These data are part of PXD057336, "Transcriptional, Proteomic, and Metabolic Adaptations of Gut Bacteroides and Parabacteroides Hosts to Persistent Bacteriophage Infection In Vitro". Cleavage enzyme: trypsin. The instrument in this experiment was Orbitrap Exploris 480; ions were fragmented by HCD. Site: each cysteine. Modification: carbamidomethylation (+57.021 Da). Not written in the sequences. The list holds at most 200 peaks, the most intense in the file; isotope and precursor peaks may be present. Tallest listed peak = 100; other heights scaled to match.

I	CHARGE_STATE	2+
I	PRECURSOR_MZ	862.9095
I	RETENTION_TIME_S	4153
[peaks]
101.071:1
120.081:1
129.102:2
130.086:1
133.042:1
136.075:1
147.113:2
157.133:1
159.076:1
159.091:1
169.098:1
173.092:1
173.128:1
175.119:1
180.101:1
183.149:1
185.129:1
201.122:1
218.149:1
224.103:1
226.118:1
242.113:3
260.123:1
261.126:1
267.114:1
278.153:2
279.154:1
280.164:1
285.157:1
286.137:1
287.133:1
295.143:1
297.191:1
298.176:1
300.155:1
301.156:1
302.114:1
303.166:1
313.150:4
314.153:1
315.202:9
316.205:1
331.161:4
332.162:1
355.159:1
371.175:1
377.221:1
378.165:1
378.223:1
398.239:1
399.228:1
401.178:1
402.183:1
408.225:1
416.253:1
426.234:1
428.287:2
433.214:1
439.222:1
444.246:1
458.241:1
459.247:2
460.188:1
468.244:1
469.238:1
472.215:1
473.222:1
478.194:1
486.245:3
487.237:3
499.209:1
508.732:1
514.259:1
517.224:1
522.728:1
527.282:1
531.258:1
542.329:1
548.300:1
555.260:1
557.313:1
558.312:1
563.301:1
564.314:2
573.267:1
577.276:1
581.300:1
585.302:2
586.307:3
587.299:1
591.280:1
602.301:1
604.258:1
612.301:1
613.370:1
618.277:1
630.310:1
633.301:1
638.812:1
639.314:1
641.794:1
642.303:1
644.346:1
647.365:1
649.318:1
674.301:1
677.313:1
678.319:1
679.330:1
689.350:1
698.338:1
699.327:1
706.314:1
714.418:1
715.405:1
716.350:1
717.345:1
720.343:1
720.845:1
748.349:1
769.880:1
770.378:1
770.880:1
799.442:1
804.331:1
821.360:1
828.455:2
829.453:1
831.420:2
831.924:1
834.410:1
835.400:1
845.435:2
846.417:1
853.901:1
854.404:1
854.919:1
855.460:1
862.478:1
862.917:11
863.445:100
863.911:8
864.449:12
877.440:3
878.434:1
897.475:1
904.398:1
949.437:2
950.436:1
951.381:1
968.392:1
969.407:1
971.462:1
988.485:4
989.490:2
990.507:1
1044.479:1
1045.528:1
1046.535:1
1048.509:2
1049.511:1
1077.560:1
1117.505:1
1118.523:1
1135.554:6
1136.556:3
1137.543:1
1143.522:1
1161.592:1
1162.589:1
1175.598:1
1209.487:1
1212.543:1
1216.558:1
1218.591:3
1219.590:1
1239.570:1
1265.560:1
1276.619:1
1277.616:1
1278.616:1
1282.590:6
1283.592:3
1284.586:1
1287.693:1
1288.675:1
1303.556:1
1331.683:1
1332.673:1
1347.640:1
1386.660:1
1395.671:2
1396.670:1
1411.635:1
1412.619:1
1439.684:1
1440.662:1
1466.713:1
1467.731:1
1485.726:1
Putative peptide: ADVYDLVDKEECLR 90%
PTMs: only the fixed ones | Formula: C73H117N19O27S | Monoisotopic mass: 1723.8087 Da | Share of listed intensity explained: 12% | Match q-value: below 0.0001
Peak labels: imm C(cam) at 133.042 | imm Y at 136.075 | a(2) at 159.076 | y(1) at 175.119 | b(3) at 286.137 | y(4) at 577.276 | y(9)^2+ at 581.300 | y(10)^2+ at 638.812 | y(10)^2+ M+1 at 639.314 | a(6) at 649.318 | b(6) at 677.313 | b(6) M+1 at 678.319 | y(5) at 706.314 | y(11)^2+ at 720.343 | y(11)^2+ M+1 at 720.845 | y(12)^2+ at 769.880 | y(12)^2+ M+1 at 770.378 | y(12)^2+ M+2 at 770.880 | y(6) at 834.410 | precursor-18^2+ at 853.901 | precursor-17^2+ at 854.404 | precursor^2+ at 862.917 | y(7) at 949.437 | y(7) M+1 at 950.436 | y(8) at 1048.509 | y(8) M+1 at 1049.511 | y(9) at 1161.592 | y(9) M+1 at 1162.589 | y(10) at 1276.619 | y(10) M+1 at 1277.616 | y(10) M+2 at 1278.616 | y(11) at 1439.684
Likely also present: GTTAIM[Oxidation]FCNTANLPAK, charge 2, m/z 863.41; its peaks: y(1) at 147.113 | y(2) at 218.149 | b(3) at 260.123 | y(3) at 315.202 | b(4) at 331.161 | y(4) at 428.287 | b(5) at 444.246 | y(5) at 542.329 | b(6) at 591.280 | y(6) at 613.370 | y(7) at 714.418 | y(8) at 828.455 | y(9) at 988.485 | y(10) at 1135.554 | y(11) at 1282.590 | y(12) at 1395.671 | b(13) at 1411.635 | y(13) at 1466.713